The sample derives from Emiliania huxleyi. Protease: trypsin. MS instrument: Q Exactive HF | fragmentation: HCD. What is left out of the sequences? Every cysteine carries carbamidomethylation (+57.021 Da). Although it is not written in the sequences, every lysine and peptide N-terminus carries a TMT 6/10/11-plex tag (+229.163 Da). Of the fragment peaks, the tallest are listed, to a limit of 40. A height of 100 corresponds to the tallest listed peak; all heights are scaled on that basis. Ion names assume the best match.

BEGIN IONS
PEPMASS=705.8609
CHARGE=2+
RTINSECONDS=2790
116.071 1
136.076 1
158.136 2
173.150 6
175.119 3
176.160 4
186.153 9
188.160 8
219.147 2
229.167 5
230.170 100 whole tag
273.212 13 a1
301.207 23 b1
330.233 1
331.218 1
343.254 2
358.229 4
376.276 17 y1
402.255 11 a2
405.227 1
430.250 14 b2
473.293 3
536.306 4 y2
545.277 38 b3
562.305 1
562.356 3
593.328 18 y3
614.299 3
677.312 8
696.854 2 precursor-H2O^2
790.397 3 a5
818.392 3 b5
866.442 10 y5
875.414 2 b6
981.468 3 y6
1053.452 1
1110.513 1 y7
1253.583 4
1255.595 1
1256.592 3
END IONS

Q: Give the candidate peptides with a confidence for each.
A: AEDCIGCK - 0.99

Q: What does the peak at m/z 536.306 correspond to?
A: m/z 536.306 is identified as y2, representing the last 2 residues (CK), charge 1+.

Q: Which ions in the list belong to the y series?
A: y1, y2, y3, y5, y6 and y7.

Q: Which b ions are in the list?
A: b1, b2, b3, b5 and b6.

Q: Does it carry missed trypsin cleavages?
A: No site was missed.